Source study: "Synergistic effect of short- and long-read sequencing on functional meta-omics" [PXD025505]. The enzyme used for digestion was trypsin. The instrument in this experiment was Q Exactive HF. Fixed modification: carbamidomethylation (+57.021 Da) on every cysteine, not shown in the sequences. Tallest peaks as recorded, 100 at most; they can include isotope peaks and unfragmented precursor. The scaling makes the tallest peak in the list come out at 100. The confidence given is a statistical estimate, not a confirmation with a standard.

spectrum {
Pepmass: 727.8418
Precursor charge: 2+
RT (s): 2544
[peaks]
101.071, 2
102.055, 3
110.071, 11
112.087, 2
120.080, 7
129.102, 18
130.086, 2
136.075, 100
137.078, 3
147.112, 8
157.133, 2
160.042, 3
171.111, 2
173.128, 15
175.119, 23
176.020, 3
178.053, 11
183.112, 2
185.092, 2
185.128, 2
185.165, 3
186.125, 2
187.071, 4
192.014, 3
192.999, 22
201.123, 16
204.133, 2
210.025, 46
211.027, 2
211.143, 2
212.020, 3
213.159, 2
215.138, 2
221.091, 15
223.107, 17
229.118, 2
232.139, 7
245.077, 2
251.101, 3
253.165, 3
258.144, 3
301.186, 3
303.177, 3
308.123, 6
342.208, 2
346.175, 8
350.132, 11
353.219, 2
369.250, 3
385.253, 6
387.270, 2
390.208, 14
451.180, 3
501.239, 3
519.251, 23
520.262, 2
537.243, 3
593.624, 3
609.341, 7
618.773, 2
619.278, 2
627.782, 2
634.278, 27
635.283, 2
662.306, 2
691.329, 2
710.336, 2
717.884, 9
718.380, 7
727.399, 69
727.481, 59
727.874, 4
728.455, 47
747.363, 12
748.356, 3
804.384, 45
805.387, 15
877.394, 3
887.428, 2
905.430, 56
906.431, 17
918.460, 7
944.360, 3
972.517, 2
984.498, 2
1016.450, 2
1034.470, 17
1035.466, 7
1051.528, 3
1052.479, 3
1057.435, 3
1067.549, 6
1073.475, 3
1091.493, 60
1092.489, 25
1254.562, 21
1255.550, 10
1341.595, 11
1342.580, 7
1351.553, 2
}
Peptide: LSYGETGLDESAGR, 0.99
Modifications: none
Formula: C60H95N17O25
Calculated monoisotopic mass: 1453.6685 Da
Mass error: +0.4 ppm
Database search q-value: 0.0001
Precursor neutral mass: 1453.669 Da
Residues the ladder does not order: none
Explained peaks:
175.119 → y1
232.139 → y2
303.177 → y3
390.208 → y4
519.251 → y5
634.278 → y6
747.363 → y7
804.384 → y8
905.430 → y9
1034.470 → y10
1091.493 → y11
1254.562 → y12
627.782 → y12++
1341.595 → y13
201.123 → b2
501.239 → y5-H2O
887.428 → y9-H2O
1073.475 → y11-H2O
537.243 → y11-H2O++
618.773 → y12-H2O++
183.112 → b2-H2O
346.175 → b3-H2O
173.128 → a2
171.111 → internal-GL
187.071 → internal-GE
221.091 → internal-YG
223.107 → internal-SY-CO
229.118 → internal-LD
245.077 → internal-DE
251.101 → internal-SY
308.123 → internal-SYG
350.132 → internal-YGE
451.180 → internal-YGET
102.055 → immonium E
112.087 → immonium R-NH3
136.075 → immonium Y
137.078 → immonium Y iso1
619.278 → y12-H2O++ iso1
635.283 → y6 iso1
805.387 → y8 iso1
906.431 → y9 iso1
1035.466 → y10 iso1
1092.489 → y11 iso1